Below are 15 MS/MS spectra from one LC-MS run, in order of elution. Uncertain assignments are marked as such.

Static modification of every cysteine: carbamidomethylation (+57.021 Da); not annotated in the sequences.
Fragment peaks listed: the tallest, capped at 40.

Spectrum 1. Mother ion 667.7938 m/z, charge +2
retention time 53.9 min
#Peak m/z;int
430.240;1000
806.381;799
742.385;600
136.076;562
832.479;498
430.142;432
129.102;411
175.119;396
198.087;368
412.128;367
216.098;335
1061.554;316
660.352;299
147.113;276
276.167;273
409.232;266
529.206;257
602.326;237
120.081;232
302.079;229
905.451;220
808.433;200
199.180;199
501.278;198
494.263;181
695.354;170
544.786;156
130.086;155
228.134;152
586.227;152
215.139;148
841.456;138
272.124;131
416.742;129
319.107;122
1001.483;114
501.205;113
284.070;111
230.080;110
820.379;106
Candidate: CASQ[Ammonia-loss]VGM[Oxidation]TAPGTR
Match confidence: 0.60
Runners-up: none
Assigned peaks: 175.12 (y1+), 276.17 (y2+), 430.24 (y4+), 501.28 (y5+), 602.33 (y6+), 806.38 (y8+), 905.45 (y9+), 319.11 (b3+), 430.14 (b4+), 529.21 (b5+), 586.23 (b6+), 742.39 (y8-CH4SO+), 841.46 (y9-CH4SO+), 412.13 (b4-H2O+)

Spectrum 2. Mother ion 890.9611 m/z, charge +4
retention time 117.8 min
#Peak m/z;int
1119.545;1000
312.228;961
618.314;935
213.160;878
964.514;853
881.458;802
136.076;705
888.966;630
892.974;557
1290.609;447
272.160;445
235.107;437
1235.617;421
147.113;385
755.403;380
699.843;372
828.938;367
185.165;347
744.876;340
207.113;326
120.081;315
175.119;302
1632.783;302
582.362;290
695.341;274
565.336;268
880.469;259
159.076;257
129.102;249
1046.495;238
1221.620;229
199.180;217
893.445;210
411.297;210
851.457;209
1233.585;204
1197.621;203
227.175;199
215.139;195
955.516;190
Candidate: TLGSSSNTQNRQPFPALKPWLDIQHEGKGPEK
Match confidence: 0.35
Runners-up: none
Assigned peaks: 147.11 (y1+), 881.46 (y8+), 215.14 (b2+), 272.16 (b3+), 964.51 (b18++), 851.46 (b23+++), 129.10 (y1-H2O+), 955.52 (b18-H2O++), 120.08 (F immonium)

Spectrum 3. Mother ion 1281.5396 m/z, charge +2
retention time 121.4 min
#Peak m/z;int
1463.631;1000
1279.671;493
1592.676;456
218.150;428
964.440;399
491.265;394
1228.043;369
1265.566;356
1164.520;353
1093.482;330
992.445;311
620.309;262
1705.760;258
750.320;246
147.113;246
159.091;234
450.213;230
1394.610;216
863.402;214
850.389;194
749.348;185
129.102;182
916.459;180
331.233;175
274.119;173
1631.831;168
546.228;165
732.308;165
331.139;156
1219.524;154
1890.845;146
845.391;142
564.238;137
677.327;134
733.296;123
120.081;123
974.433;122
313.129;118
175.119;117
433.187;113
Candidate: none found

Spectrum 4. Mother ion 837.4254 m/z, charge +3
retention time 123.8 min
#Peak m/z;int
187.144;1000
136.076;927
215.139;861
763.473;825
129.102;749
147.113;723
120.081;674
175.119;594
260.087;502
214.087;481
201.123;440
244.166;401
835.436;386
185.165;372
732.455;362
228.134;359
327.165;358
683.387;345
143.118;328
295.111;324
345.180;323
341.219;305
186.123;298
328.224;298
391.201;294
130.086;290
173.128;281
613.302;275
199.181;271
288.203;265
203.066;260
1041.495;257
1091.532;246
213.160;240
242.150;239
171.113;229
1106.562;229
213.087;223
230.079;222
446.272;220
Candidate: TILVYSRPPCQPQFSLTEPM[Oxidation]K isolated at M+2
Match confidence: 0.60
Runners-up: none
Assigned peaks: 147.11 (y1+), 391.20 (y3+), 1041.50 (y17++), 215.14 (b2+), 328.22 (b3+), 129.10 (y1-H2O+), 130.09 (y1-NH3+), 835.44 (b14-H2O++), 187.14 (a2+), 120.08 (F immonium), 136.08 (Y immonium)

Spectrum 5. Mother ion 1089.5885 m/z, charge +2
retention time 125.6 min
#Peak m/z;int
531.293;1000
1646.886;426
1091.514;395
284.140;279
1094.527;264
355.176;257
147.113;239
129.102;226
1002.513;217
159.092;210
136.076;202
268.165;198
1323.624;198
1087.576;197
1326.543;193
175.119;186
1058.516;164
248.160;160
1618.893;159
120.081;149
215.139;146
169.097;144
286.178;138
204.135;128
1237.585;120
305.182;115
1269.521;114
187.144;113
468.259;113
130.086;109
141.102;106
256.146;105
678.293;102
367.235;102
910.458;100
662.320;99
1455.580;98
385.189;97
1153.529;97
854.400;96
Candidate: SRQPPLVTGISPNEGIPWTK isolated at M+1
Match confidence: 0.60
Runners-up: none
Assigned peaks: 147.11 (y1+), 248.16 (y2+), 531.29 (y4+), 1646.89 (b16+), 129.10 (y1-H2O+), 130.09 (y1-NH3+), 355.18 (b3-NH3+), 1618.89 (a16+), 268.17 (GIP internal), 385.19 (PWT internal), 159.09 (W immonium)

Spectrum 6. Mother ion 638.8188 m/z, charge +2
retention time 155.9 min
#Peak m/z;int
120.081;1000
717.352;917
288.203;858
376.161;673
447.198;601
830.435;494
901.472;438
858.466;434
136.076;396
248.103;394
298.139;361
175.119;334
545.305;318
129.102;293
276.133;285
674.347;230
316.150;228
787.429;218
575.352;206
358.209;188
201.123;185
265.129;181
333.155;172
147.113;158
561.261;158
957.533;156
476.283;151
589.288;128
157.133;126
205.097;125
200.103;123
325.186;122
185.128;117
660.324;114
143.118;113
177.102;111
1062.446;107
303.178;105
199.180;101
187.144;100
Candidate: [Carbamyl]-GFQALGDAADIR
Match confidence: 0.85
Runners-up: none
Assigned peaks: 175.12 (y1+), 288.20 (y2+), 545.31 (y5+), 660.32 (y6+), 717.35 (y7+), 830.44 (y8+), 901.47 (y9+), 248.10 (b2+), 376.16 (b3+), 447.20 (b4+), 157.13 (AL-CO internal), 185.13 (AL internal), 200.10 (QA internal), 276.13 (FQ internal), 120.08 (F immonium)

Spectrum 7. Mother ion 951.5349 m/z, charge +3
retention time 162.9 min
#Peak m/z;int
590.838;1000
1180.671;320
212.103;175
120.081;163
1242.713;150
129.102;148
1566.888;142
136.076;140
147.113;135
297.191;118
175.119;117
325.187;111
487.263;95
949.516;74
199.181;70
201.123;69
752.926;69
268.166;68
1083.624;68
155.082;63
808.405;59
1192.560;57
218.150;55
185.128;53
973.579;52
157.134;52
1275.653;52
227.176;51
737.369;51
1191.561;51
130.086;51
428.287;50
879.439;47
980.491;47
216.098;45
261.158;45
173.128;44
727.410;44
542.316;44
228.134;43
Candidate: ATIKEIVVWPM[Oxidation]LRPDIFTGLRGPPK isolated at M+2
Match confidence: 0.55
Runners-up: ATIKEIVVW[Oxidation]PMLRPDIFTGLRGPPK isolated at M+2 [0.05]
The fragments leave the site open.
Assigned peaks for the leading candidate: 147.11 (y1+), 727.41 (y13++), 1566.89 (y14+), 129.10 (y1-H2O+), 130.09 (y1-NH3+), 155.08 (b2-H2O+), 268.17 (b3-H2O+), 120.08 (F immonium)

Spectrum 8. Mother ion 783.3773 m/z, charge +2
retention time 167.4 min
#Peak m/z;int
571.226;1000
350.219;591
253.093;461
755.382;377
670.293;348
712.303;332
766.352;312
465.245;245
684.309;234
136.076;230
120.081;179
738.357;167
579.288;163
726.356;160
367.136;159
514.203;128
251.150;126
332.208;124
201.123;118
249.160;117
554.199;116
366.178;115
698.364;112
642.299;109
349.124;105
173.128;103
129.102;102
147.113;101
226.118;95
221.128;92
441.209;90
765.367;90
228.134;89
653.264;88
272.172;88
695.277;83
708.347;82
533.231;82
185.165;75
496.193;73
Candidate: [Carbamyl]-TVQSLEIDLDSM[Oxidation]R
Match confidence: 0.35
Runners-up: none
Assigned peaks: 226.12 (b2-H2O+), 441.21 (b4-H2O+), 684.31 (b6-NH3+)

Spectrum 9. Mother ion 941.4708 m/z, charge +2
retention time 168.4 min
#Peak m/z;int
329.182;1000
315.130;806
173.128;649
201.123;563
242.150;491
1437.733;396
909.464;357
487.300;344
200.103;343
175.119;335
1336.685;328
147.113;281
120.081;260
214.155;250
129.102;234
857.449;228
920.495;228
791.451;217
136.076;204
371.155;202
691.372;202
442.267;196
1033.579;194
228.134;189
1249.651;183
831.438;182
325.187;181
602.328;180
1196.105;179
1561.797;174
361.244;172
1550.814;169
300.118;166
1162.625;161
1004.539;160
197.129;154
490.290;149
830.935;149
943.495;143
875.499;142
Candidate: DTTALSFFHM[Oxidation]LN[Deamidated]GAALR
Match confidence: 0.45
Runners-up: DTTALSFFHM[Oxidation]LNGAALR isolated at M+1 [0.05]
A deamidated peptide is hard to tell from a heavier isotope of the unmodified one.
Assigned peaks for the leading candidate: 175.12 (y1+), 487.30 (y5+), 602.33 (y6+), 300.12 (b3-H2O+), 371.16 (b4-H2O+), 909.46 (precursor-CH4SO++), 120.08 (F immonium)

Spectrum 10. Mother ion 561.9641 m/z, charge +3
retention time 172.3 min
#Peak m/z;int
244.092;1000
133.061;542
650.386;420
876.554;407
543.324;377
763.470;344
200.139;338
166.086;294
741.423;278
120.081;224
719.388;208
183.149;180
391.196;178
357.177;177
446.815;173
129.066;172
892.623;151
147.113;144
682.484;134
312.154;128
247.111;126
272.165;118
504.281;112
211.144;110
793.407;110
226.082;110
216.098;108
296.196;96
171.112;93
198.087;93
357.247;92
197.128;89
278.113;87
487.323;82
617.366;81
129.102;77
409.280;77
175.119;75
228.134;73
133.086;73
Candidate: VM[Oxidation]VLDFVTPTPLGTR with a sodium ion in place of a proton (+21.982 Da) (unlocalised)
Match confidence: 0.40
Runners-up: none
Assigned peaks: 175.12 (y1+), 543.32 (y5+), 272.17 (y5++), 741.42 (y7+), 719.39 (y13++), 247.11 (b2+), 120.08 (F immonium)

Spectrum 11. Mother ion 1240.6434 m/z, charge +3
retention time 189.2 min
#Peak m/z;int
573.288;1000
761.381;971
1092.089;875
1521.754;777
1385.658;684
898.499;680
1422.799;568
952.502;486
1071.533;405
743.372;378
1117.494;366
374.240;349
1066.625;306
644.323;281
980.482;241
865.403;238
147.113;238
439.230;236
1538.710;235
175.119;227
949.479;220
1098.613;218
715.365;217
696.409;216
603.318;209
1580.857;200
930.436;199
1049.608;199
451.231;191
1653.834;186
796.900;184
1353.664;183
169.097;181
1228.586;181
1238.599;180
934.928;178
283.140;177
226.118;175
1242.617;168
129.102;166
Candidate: GVNYRALLEAFGTTGFQATNFGRAVQQVNAM[Oxidation]IEK isolated at M+2
Match confidence: 0.45
Runners-up: GVN[Deamidated]YRALLEAFGTTGFQATNFGRAVQQVNAM[Oxidation]IEK isolated at M+1 [0.10]
A deamidated peptide is hard to tell from a heavier isotope of the unmodified one.
Assigned peaks for the leading candidate: 147.11 (y1+), 1242.62 (y23++), 573.29 (b5-NH3+), 644.32 (b6-NH3+), 129.10 (a2+)

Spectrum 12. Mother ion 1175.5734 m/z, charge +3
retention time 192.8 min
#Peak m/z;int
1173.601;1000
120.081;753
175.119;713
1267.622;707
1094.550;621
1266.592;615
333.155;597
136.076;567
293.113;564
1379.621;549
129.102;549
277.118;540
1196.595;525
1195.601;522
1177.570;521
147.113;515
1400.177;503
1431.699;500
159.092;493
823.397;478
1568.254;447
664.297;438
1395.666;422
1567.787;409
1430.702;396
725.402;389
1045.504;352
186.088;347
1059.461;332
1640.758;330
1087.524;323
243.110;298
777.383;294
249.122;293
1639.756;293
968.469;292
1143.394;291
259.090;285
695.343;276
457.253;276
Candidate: EFLPEGQDIGAFVAEQKVEYTLGEESEAPGQR isolated at M+1
Match confidence: 0.45
Runners-up: none
Assigned peaks: 175.12 (y1+), 457.25 (y4+), 1059.46 (y10+), 1045.50 (y29+++), 277.12 (b2+), 249.12 (a2+), 120.08 (F immonium), 136.08 (Y immonium)

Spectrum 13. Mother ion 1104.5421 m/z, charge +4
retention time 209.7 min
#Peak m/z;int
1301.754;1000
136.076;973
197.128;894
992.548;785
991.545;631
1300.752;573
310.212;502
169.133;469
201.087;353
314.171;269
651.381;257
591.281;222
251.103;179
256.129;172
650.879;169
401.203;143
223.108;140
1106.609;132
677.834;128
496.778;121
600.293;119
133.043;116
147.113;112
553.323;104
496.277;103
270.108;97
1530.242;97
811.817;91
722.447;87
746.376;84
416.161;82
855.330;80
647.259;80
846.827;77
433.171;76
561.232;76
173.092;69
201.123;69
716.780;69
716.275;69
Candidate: unassigned

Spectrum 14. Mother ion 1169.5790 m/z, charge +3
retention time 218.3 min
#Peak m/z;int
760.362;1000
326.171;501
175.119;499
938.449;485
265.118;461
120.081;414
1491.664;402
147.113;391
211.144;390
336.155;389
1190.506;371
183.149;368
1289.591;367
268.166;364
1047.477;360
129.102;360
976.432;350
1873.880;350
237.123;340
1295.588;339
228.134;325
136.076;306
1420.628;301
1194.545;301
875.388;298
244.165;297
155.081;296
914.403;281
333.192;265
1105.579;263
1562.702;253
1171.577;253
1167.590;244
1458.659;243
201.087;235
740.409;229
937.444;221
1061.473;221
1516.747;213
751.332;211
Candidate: LNPGIAYVQGM[Oxidation]NEIVGPLYYTFATDPNSEWK isolated at M+3
Match confidence: 0.80
Runners-up: LNP[Oxidation]GIAYVQGMNEIVGPLYYTFATDPNSEWK isolated at M+3 [0.10]
The fragments leave the site open.
Assigned peaks for the leading candidate: 147.11 (y1+), 333.19 (y2+), 760.36 (y6+), 875.39 (y7+), 976.43 (y8+), 1047.48 (y9+), 1194.55 (y10+), 1295.59 (y11+), 1458.66 (y12+), 228.13 (b2+), 1516.75 (b14+), 129.10 (y1-H2O+), 268.17 (PGI internal), 120.08 (F immonium), 136.08 (Y immonium)

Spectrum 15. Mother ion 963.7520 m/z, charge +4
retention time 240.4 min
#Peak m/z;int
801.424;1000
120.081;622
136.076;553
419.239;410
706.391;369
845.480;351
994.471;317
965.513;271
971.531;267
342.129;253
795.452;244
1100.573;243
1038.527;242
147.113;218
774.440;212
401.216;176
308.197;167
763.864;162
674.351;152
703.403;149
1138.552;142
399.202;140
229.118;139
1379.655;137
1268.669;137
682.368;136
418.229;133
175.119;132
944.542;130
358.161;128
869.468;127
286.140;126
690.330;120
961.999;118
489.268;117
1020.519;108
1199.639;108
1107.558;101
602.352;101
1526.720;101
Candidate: VNFAELPVPPGFPPIPGLESTM[Oxidation]GVEEDAVAATLAAAEK isolated at M+1
Match confidence: 0.80
Runners-up: VNFAELPVPPGFPPIP[Oxidation]GLESTMGVEEDAVAATLAAAEK isolated at M+1 [0.10]
The fragments leave the site open.
Assigned peaks for the leading candidate: 147.11 (y1+), 418.23 (y4+), 489.27 (y5+), 602.35 (y6+), 703.40 (y7+), 774.44 (y8+), 845.48 (y9+), 944.54 (y10+), 1138.55 (y23++), 674.35 (b6+), 1268.67 (b12+), 286.14 (GVE internal), 308.20 (PPI internal), 358.16 (VEE internal), 399.20 (PPGF internal), 120.08 (F immonium)

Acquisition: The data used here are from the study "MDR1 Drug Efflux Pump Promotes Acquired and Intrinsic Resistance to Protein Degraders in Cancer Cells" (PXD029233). Species: Homo sapiens. Cells lysed in HEPES/4% SDS; LysC and trypsin digestion; C18 and PGC cleanup; label-free nanoLC on a 50 cm C18 column with a 305 min gradient; Q Exactive or Q Exactive Plus, top-15 data-dependent acquisition. Sample conditions: strain: SUM159; material: cancer cells; resistance: MZ1-resistant; extract: total proteome. Peptides were generated by digestion with trypsin. MS/MS fragmentation: HCD.